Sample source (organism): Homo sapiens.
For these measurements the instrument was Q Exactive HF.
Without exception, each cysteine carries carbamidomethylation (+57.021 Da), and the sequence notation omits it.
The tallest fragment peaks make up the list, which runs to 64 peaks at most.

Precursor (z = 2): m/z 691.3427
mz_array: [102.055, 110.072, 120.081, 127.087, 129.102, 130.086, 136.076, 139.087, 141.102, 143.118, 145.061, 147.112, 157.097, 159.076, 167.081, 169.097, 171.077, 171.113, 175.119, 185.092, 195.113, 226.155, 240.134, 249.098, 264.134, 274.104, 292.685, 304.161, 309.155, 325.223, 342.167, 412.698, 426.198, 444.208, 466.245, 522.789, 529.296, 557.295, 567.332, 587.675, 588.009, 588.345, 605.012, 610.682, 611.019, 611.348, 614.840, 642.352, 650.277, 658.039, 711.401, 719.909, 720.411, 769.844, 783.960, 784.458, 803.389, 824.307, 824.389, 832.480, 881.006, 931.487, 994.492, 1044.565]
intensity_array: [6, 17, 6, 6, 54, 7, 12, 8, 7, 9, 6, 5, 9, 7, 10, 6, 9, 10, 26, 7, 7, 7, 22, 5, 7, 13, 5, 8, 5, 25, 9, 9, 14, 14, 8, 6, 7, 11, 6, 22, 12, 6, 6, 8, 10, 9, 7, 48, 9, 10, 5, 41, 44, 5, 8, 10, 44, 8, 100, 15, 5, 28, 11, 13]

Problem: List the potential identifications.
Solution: GIS[Phospho]IKLQEEER, probability 0.99

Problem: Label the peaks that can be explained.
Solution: E immonium 102.06 | a2+ 143.12 | b2+ 171.11 | y1+ 175.12 | b3-H3PO4+ 240.13 | y2+ 304.16 | y7++ 466.25 | y8++ 522.79 | y9-H3PO4++ 557.30 | precursor-H3PO4++ 642.35 | y6+ 803.39 | y7+ 931.49 | y8+ 1044.57

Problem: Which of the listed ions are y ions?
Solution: y1, y2, y6, y7 and y8.